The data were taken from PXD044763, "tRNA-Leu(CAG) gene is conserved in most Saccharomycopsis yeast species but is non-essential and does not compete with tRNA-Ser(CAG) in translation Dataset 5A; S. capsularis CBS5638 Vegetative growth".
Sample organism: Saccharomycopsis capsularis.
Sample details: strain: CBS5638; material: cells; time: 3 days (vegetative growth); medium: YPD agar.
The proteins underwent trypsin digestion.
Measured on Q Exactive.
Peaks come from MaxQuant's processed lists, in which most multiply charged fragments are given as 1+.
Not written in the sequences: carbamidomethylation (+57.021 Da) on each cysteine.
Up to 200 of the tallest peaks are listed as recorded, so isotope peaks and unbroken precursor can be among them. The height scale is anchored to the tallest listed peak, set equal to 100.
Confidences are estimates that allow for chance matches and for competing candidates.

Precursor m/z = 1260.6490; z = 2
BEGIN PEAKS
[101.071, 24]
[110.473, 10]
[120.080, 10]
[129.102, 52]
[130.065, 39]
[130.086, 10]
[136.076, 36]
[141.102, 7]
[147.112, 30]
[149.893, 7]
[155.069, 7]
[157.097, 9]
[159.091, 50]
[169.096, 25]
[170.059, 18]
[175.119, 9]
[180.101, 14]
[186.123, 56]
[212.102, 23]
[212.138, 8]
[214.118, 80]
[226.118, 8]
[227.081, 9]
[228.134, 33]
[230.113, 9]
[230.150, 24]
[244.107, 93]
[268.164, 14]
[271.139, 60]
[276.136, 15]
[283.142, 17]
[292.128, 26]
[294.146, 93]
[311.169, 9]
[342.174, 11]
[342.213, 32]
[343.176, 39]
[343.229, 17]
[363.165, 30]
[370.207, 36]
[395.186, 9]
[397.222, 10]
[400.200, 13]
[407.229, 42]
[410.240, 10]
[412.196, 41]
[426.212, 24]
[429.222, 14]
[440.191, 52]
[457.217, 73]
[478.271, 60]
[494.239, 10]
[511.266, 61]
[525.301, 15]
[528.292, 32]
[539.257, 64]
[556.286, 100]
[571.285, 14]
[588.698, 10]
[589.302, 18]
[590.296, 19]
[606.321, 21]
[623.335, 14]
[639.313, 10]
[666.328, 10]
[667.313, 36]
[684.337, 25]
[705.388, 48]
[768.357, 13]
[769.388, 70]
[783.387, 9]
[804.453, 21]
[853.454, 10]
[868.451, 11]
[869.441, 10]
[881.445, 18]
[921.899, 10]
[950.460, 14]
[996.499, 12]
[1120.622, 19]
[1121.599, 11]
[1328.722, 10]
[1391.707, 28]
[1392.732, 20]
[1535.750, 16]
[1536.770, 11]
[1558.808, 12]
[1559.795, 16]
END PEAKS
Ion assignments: 147.11 y1 +K, 294.15 y2 +M[Oxidation], 407.23 y3 +I, 478.27 y4 +A, 606.32 y5 +Q, 769.39 y6 +Y, 868.45 y7 +V, 996.50 y8 +Q, 244.11 b2 +WG, 343.18 b3 +V, 457.22 b4 +N, 556.29 b5 +V, 684.34 b6 +Q, 129.10 y1-H2O, 130.09 y1-NH3, 230.15 y2-CH4SO, 276.14 y2-H2O, 343.23 y3-CH4SO, 589.30 y5-NH3, 705.39 y6-CH4SO, 804.45 y7-CH4SO, 1558.81 y15-CH4SO, 440.19 b4-NH3, 539.26 b5-NH3, 666.33 b6-H2O, 667.31 b6-NH3, 768.36 b7-NH3, 881.45 b8-NH3, 429.22 a4, 528.29 a5, 141.10 int. PA-CO, 157.10 int. GV, 169.10 int. PA, 186.12 int. VN-CO, 212.10 int. QT-H2O, 214.12 int. VN, 228.13 int. VQ, 230.11 int. QT, 271.14 int. GVN, 292.13 int. YQ, 342.17 int. NVQ, 363.17 int. YQA, 370.21 int. GVNV, 101.07 immonium Q, 136.08 immonium Y, 159.09 immonium W
Possible identities:
* WGVNVQTLSGSPANLQVYQAIM[Oxidation]K, probability 0.99
PTMs: oxidation on M22
Mass error: -0.3 ppm
Backbone bonds with an ion: 13 of 22
Source protein: Serine hydroxymethyltransferase (DASC09_043300, A0AAV5QR33)
Position in protein: 103-125
Precursor neutral mass: 2519.283 Da
Residues whose order the peaks leave open: W1-G2, T7-L15